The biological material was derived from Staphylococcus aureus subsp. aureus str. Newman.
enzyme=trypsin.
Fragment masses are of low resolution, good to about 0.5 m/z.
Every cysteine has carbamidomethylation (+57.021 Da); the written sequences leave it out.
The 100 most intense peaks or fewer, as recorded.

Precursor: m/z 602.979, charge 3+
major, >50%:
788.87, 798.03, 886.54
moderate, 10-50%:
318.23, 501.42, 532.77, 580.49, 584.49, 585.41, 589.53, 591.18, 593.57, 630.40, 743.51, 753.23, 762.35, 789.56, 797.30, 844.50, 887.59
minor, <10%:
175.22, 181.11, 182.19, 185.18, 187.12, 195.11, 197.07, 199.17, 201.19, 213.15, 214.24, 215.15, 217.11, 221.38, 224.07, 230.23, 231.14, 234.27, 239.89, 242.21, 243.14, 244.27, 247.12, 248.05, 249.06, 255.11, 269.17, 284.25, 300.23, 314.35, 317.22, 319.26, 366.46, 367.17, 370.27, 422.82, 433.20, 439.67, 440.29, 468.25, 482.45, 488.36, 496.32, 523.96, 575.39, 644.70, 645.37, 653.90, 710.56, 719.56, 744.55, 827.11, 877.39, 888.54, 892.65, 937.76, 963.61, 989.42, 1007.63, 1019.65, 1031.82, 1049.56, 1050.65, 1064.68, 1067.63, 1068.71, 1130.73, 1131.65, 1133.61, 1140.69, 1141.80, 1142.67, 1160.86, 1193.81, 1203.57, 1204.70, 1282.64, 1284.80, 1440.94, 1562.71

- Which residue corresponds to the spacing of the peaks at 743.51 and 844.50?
  The residue mass of threonine (T) is 101.05, which matches the gap of 100.99.

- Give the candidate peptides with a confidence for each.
  LVANDK[Label:13C(6)15N(2)]NEATLEMTNK[Label:13C(6)15N(2)] (99%)

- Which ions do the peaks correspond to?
  y3 = 370.27 | y4 = 501.42 | y5 = 630.40 | y6 = 743.51 | y7 = 844.50 | y7^2 = 422.82 | y13^2 = 762.35 | y14^2 = 798.03 | b2 = 213.15 | b3 = 284.25 | b8 = 892.65 | b9 = 963.61 | b9^2 = 482.45 | b10 = 1064.68 | b11^2 = 589.53 | b12^2 = 653.90 | b13^2 = 719.56 | b15^2 = 827.11 | b5-NH3 = 496.32 | b10-H2O^2 = 523.96 | b13-H2O^2 = 710.56 | a2 = 185.18 | y6 M+1 = 744.55

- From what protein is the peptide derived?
  Allophanate hydrolase subunit 2 (NWMN_0686, A0A0H3KF20), residues 44 to 59.

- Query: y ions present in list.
  y3, y4, y5, y6, y7, y13 and y14.